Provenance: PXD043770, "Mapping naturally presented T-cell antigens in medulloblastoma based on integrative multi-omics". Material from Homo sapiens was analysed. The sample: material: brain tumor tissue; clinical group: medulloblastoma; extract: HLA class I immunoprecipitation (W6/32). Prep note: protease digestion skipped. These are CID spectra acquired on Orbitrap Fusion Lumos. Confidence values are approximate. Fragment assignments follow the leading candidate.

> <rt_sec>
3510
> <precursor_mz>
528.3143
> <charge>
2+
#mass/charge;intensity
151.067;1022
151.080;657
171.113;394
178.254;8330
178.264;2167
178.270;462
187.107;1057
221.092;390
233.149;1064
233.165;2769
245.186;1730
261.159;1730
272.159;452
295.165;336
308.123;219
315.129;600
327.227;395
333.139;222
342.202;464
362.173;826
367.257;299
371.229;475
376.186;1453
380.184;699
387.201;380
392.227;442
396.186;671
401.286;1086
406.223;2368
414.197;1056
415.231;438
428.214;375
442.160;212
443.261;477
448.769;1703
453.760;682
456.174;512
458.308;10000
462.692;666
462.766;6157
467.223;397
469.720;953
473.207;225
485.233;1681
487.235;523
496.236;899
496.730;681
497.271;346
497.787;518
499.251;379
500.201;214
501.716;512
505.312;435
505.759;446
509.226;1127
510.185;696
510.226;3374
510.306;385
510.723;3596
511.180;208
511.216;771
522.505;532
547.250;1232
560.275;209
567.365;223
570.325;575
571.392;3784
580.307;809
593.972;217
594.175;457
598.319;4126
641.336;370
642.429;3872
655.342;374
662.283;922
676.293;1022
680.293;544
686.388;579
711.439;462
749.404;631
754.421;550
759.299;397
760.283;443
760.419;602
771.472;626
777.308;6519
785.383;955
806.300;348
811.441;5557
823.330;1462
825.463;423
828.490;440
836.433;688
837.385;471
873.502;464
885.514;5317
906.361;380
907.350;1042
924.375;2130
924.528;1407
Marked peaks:
245.186,y2
401.286,y3
458.308,y4
571.392,y5
642.429,y6
771.472,y7
828.490,y8
885.514,y9
443.261,y9++
171.113,b2
414.197,b5
485.233,b6
598.319,b7
655.342,b8
811.441,b9
406.223,b9++
924.528,b10
462.766,b10++
396.186,b5-H2O
467.223,b6-H2O
580.307,b7-H2O
453.760,b10-H2O++
570.325,a7
315.129,internal GGEA
Best candidate: AVGGEALGRLL
Chance of being right: 99%
Could also be: n/a
Molecular formula: C46H82N14O14 | Neutral mass: 1054.614 Da | Residues whose order the peaks leave open: A1-V2
Probably co-isolated: FLDGNEM[Oxidation]TL (2+), giving y2 233.149, b2 261.159, b3 376.186, y3 380.184, y4 509.226, b5 547.250, b6 676.293, y6 680.293, b7 823.330, b8 924.375